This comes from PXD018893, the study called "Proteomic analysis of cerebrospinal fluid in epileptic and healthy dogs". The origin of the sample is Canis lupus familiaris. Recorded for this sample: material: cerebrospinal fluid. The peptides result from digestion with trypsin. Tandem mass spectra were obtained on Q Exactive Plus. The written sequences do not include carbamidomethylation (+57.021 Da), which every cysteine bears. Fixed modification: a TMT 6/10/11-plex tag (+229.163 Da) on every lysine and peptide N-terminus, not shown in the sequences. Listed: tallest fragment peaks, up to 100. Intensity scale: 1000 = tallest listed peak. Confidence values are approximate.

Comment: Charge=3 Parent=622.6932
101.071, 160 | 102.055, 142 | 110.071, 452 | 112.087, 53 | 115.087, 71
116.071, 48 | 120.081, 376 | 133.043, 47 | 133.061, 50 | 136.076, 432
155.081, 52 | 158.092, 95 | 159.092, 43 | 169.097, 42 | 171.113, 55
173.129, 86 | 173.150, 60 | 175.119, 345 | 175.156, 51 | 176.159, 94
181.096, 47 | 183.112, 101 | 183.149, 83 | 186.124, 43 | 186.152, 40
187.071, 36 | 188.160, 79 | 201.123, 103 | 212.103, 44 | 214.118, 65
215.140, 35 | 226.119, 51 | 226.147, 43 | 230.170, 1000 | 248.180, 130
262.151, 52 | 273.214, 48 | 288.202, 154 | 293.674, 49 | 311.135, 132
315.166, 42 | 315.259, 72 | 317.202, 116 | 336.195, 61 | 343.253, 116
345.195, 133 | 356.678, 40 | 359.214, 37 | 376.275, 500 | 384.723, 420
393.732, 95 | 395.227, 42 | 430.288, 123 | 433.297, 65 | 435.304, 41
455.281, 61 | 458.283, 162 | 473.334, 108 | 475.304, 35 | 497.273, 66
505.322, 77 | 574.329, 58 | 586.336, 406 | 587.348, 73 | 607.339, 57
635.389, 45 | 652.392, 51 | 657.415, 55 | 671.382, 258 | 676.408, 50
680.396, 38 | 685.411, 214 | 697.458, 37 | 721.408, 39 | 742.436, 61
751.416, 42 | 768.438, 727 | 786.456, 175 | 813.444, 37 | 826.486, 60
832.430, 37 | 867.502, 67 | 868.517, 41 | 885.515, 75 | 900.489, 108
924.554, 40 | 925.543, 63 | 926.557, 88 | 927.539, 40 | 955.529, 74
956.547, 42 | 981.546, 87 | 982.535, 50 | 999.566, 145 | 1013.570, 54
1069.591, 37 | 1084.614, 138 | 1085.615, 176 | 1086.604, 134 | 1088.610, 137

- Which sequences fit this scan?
  #1 DIQVTVNVPPTVQAR	0.99

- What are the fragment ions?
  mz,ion
175.119,y1
574.329,y5
671.382,y6
336.195,y6²⁺
768.438,y7
384.723,y7²⁺
867.502,y8
981.546,y9
345.195,b1
458.283,b2
586.336,b3
685.411,b4
786.456,b5
885.515,b6
999.566,b7
158.092,y1-NH3
751.416,y7-NH3
982.535,b7-NH3
317.202,a1
430.288,a2
657.415,a4
315.166,internal-TVN
395.227,internal-VPPT
497.273,internal-PTVQA
101.071,imm. Q
112.087,imm. R-NH3
230.170,tag ion

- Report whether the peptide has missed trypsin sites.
  Missed sites: 0.

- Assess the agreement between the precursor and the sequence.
  A theoretical m/z of 622.6931 puts the error at +0.2 ppm.

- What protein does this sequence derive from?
  Neural cell adhesion molecule 1 (NCAM1, A0A8P0NFI9), residues 216 to 230 (other genes whose proteins hold it: 3).

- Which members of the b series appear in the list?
  b1, b2, b3, b4, b5, b6 and b7.